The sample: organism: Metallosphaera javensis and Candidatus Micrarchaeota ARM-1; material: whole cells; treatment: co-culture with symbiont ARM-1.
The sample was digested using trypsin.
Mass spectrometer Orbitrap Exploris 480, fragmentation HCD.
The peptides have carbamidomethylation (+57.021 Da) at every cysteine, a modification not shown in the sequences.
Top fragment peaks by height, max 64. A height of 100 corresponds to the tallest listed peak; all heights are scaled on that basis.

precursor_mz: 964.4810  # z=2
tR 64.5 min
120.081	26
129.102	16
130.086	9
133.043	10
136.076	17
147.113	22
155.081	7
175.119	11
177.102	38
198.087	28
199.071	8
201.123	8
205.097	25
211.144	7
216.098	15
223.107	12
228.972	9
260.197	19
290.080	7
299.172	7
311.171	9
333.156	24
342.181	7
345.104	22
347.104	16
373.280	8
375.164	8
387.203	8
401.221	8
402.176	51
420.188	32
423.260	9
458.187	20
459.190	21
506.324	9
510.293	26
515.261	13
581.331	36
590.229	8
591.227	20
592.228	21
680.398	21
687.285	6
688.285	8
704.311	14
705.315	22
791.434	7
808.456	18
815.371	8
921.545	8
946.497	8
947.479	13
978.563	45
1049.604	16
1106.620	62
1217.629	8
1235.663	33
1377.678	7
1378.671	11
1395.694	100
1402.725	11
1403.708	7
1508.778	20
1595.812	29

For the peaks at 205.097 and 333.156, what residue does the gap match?
The match is glutamine (Q): gap 128.059, residue mass 128.059.

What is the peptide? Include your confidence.
GFQSICEGAGLQVASYLK (confident, 99%)

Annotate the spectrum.
147.113 is y1, 260.197 is y2, 423.260 is y3, 510.293 is y4, 581.331 is y5, 680.398 is y6, 808.456 is y7, 921.545 is y8, 978.563 is y9, 1049.604 is y10, 1106.620 is y11, 1235.663 is y12, 1395.694 is y13, 1508.778 is y14, 1595.812 is y15, 205.097 is b2, 333.156 is b3, 420.188 is b4, 129.102 is y1-18, 130.086 is y1-17, 791.434 is y7-17, 1377.678 is y13-18, 1378.671 is y13-17, 402.176 is b4-18, 515.261 is b5-18, 177.102 is a2, 198.087 is QS-18 internal, 201.123 is SI internal, 216.098 is QS internal, 290.080 is CE internal, 299.172 is GLQ internal, 347.104 is CEG internal, 120.081 is Imm-F, 133.043 is Imm-C(cam), 136.076 is Imm-Y